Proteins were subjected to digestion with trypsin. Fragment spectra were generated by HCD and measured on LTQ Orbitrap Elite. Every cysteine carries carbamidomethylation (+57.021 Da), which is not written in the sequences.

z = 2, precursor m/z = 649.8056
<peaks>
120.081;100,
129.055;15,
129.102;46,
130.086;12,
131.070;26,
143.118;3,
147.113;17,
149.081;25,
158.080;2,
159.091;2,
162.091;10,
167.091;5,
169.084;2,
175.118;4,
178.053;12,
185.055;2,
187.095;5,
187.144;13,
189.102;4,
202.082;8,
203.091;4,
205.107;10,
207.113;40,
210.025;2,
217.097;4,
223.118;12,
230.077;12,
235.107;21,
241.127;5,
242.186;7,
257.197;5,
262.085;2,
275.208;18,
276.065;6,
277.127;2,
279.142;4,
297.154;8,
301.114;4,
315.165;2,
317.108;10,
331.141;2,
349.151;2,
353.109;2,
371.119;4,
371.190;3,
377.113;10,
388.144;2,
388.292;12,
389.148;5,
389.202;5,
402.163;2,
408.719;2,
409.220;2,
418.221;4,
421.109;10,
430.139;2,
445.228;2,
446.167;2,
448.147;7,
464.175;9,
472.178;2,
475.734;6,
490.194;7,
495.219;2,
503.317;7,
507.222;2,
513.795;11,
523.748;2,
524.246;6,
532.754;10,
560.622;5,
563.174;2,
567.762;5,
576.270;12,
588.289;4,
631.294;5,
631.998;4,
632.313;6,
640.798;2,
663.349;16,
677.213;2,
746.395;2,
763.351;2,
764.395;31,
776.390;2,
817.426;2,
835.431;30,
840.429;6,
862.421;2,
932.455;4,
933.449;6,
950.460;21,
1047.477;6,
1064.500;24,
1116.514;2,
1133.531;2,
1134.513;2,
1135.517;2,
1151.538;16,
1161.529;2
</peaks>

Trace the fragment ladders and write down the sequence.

The precursor has m/z 649.8056 and charge 2+, which gives a neutral mass of 1297.597 Da.

y ladder (C-terminus first), start = water + proton (19.018):
y1 147.113: +128.095 = K
y2 275.208: +128.095 = K
y3 388.292: +113.084 = L/I
y4 503.317: +115.025 = D
y5 663.349: +160.032 = C(+57.02)
y6 764.395: +101.046 = T
y7 835.431: +71.036 = A
y8 950.460: +115.029 = D
y9 1064.500: +114.040 = N
y10 1151.538: +87.038 = S
Final y -> MH+: 147.07 = F

b series, read from the N-terminus, beginning at a proton (1.007):
b2 235.107: +234.100 = a mass that would fit A + Y, or F + S, or H + P
b3 349.151: +114.044 = N
b4 464.175: +115.024 = D

FSNDATCDIKK is the matched peptide, and its calculated mass is 1297.597 Da. The steps do not tell L from I, so the letters chosen there are not shown by the ladders.

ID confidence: 99%
Peak annotations:
120.081: Imm-F
129.102: y1-H2O
207.113: a2
764.395: y6
835.431: y7
1064.500: y9
950.460: y8
235.107: b2
275.208: y2
147.113: y1
663.349: y5
1151.538: y10
130.086: y1-NH3
576.270: y10^2+
388.292: y3
230.077: ND internal
377.113: TCD internal
532.754: y9^2+
317.108: SND internal
464.175: b4
202.082: SN internal
490.194: TCDI internal
503.317: y4
448.147: DATC internal
242.186: IK internal
524.246: y9-NH3^2+
1047.477: y9-NH3
276.065: CD internal
475.734: y8^2+
389.148: CDI internal
567.762: y10-NH3^2+
257.197: y2-H2O
301.114: NDA internal
217.097: b2-H2O
932.455: y8-H2O
418.221: y7^2+
446.167: b4-H2O
1135.517: y10-NH3 isotope
349.151: b3
331.141: b3-H2O
640.798: prec-H2O^2+
388.144: SNDA internal
1134.513: y10-NH3
1133.531: y10-H2O
817.426: y7-H2O
523.748: y9-H2O^2+
402.163: NDAT internal
262.085: TC internal